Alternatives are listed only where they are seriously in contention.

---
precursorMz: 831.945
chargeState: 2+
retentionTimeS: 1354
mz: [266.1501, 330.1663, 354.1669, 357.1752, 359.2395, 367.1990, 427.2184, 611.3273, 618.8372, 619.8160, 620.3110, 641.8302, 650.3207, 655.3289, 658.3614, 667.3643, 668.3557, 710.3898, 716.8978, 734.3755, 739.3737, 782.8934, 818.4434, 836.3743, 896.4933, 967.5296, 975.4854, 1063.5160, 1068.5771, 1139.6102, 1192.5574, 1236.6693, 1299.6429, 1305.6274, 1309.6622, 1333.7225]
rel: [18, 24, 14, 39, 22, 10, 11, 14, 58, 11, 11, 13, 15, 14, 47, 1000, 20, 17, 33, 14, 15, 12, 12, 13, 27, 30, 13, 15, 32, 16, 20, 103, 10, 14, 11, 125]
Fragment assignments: 359.2395 (y3 +LAR), 611.3273 (y5 +HD), 710.3898 (y6 +V), 896.4933 (y8 +SV), 967.5296 (y9 +A), 1068.5771 (y10 +T), 1139.6102 (y11 +A), 1236.6693 (y12 +P), 618.8372 (y12++), 1333.7225 (y13 +P), 667.3643 (y13++), 716.8978 (y14++ +V), 330.1663 (b3 +TEV), 427.2184 (b4 +P), 658.3614 (y13-H2O++), 266.1501 (int(PPA)), 367.1990 (int(PPAT))
Ranking:
1. TEVPPATASVVHDLAR	99%
Modifications: none
Molecular formula: C72H119N21O24
Share of listed intensity explained: 85%
Backbone bonds with an ion: 10 of 15
Source protein: 1,4-alpha-glucan branching enzyme GlgB (glgB, Q1D654)
Observed mass: 1661.875 Da
Order not fixed by the main ion series: T1-E2, S9-V10, H12-D13, L14-R16

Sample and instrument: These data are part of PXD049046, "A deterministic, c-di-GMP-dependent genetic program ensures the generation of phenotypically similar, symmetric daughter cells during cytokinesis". Material from Myxococcus xanthus was analysed. Conditions of this sample: material: cells; treatment: biotin 100 µM and cephalexin 35 µg/ml; time: 4 h; medium: 1% CTT liquid medium; extract: streptavidin enrichment of biotinylated proteins, on-bead tryptic digest. Cleaved with trypsin. Spectra from Orbitrap Exploris 480, fragmentation method HCD.